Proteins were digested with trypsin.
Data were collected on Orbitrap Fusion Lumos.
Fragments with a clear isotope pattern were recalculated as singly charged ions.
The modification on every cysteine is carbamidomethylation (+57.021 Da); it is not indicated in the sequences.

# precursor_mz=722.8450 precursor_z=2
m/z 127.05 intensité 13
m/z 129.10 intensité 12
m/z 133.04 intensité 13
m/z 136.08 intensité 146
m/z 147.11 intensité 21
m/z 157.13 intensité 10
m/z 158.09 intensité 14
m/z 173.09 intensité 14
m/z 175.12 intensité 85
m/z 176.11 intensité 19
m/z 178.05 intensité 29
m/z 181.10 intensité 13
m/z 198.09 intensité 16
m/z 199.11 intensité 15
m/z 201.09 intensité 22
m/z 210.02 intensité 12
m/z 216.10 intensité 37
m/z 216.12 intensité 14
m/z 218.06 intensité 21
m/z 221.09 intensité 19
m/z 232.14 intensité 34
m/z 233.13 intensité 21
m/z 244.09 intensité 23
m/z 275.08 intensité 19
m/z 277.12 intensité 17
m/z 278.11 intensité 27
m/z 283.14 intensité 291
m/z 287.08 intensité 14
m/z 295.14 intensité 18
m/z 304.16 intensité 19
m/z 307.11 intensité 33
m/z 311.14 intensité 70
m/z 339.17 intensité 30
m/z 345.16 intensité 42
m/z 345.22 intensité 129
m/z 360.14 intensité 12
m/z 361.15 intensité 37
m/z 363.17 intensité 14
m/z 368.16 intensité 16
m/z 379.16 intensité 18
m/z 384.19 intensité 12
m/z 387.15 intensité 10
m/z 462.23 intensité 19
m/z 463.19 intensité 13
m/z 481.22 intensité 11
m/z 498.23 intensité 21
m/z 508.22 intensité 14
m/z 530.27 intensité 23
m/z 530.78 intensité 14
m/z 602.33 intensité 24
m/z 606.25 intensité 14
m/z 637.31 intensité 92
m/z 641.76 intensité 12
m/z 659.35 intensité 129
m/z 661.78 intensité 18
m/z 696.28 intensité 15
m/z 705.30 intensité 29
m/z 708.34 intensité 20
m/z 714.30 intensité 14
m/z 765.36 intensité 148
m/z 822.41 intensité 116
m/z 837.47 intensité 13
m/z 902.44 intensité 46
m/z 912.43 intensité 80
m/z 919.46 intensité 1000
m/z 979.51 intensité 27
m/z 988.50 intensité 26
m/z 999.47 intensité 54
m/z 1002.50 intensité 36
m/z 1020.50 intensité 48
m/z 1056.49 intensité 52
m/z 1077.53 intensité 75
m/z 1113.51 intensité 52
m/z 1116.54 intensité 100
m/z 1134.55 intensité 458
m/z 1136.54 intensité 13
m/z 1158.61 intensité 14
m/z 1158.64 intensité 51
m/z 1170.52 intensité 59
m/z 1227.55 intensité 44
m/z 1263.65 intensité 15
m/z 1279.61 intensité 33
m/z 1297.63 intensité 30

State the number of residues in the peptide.
Residue count: 13.

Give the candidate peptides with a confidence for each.
FYGGTPYGGQIER (confidence 0.99)

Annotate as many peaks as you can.
175.12 y1+ +R, 304.16 y2+ +E, 602.33 y5+ +GQI, 659.35 y6+ +G, 822.41 y7+ +Y, 919.46 y8+ +P, 1020.50 y9+ +T, 1077.53 y10+ +G, 1134.55 y11+ +G, 1297.63 y12+ +Y, 311.14 b2+ +FY, 368.16 b3+ +G, 158.09 y1-NH3+, 902.44 y8-NH3+, 1002.50 y9-H2O+, 530.27 y10-H2O++, 1116.54 y11-H2O+, 1279.61 y12-H2O+, 508.22 b5-H2O+, 283.14 a2+, 181.10 internal-TP-H2O, 198.09 internal-GGT-H2O, 199.11 internal-TP, 216.10 internal-GGT, 221.09 internal-YG, 278.11 internal-YGG, 379.16 internal-YGGT, 136.08 immonium Y

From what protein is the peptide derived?
Nucleolar RNA helicase 2 (Ddx21, Q9JIK5), residues 364 to 376.